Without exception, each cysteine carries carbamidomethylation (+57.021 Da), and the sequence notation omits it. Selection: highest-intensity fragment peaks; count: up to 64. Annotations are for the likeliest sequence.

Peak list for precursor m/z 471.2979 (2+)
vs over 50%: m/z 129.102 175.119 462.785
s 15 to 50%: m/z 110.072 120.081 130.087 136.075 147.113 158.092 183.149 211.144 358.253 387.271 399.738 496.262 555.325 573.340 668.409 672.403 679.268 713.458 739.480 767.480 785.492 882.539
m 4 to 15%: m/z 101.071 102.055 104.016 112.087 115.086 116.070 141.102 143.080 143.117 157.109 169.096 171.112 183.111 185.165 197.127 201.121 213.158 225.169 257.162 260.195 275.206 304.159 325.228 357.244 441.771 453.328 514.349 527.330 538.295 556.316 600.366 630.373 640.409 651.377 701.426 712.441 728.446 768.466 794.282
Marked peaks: 175.119 [y1], 387.271 [y3], 573.340 [y5], 672.403 [y6], 785.492 [y7], 555.325 [b5], 668.409 [b6], 767.480 [b7], 157.109 [y1-H2O], 158.092 [y1-NH3], 257.162 [y2-NH3], 768.466 [y7-NH3], 538.295 [b5-NH3], 651.377 [b6-NH3], 527.330 [a5], 739.480 [a7], 462.785 [precursor-NH3++], 102.055 [Imm-E], 112.087 [Imm-R-NH3]
First choice: RLVGEIVR
Conf.: 99%
Mods: none | Elemental formula: C41H76N14O11 | Mass error: -0.6 ppm | Residues whose order the peaks leave open: G4-E5

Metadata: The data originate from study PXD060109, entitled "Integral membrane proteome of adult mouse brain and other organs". The sample was obtained from Mus musculus. Digestion: trypsin.